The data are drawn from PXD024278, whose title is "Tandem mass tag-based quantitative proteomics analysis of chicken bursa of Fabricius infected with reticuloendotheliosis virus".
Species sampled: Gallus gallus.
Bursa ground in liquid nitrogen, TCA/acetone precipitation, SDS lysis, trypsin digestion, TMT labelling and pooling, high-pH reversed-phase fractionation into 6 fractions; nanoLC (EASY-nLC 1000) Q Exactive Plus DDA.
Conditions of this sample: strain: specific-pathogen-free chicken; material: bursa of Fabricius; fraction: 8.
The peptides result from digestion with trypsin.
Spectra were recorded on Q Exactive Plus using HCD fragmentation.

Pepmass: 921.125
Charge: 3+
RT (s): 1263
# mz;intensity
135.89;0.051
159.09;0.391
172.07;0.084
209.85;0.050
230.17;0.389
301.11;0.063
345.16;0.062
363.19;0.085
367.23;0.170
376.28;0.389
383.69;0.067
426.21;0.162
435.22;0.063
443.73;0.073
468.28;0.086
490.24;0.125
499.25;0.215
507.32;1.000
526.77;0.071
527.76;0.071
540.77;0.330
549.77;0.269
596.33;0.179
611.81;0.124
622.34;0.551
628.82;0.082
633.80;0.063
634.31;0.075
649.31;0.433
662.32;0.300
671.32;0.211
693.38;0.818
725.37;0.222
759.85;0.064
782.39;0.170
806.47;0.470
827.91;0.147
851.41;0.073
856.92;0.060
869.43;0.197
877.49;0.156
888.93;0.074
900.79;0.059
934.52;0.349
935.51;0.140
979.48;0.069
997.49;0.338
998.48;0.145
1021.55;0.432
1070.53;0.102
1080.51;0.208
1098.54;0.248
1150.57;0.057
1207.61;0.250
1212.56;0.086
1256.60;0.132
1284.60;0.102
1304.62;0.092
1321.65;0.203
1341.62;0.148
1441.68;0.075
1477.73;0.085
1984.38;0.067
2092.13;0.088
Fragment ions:
| m/z | ion |
|---|---|
| 376.28 | y1 |
| 507.32 | y2 |
| 622.34 | y3 |
| 693.38 | y4 |
| 806.47 | y5 |
| 877.49 | y6 |
| 934.52 | y7 |
| 1021.55 | y8 |
| 1207.61 | y10 |
| 1321.65 | y11 |
| 1477.73 | y13 |
| 367.23 | b1 |
| 468.28 | b2 |
| 596.33 | b3 |
| 725.37 | b4 |
| 363.19 | b4++ |
| 782.39 | b5 |
| 869.43 | b6 |
| 435.22 | b6++ |
| 997.49 | b7 |
| 499.25 | b7++ |
| 1098.54 | b8 |
| 549.77 | b8++ |
| 1284.60 | b9 |
| 1341.62 | b10 |
| 671.32 | b10++ |
| 1070.53 | b19++ |
| 1304.62 | y11-NH3 |
| 851.41 | b6-H2O |
| 426.21 | b6-H2O++ |
| 979.48 | b7-H2O |
| 490.24 | b7-H2O++ |
| 1080.51 | b8-H2O |
| 540.77 | b8-H2O++ |
| 633.80 | b9-H2O++ |
| 662.32 | b10-H2O++ |
| 172.07 | int NG |
| 301.11 | int NGE |
| 345.16 | int TWG |
| 159.09 | Imm-W |
| 230.17 | intact tag |
| 634.31 | b9-H2O++ iso1 |
Possible peptides:
  [TMT6plex]-HTQEGSQTWGVNGESGALADMK[TMT6plex] | confident
Mods: a TMT 6/10/11-plex tag on the N-terminus and a TMT 6/10/11-plex tag on K22 | Formula: C111[13C]8H187N31[15N]2O40S | Theoretical neutral mass: 2760.3543 Da | Matched intensity: 82% | Bond coverage: 20 of 21 | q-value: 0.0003 | Observed mass: 2760.353 Da | Order not fixed by the main ion series: G13-E14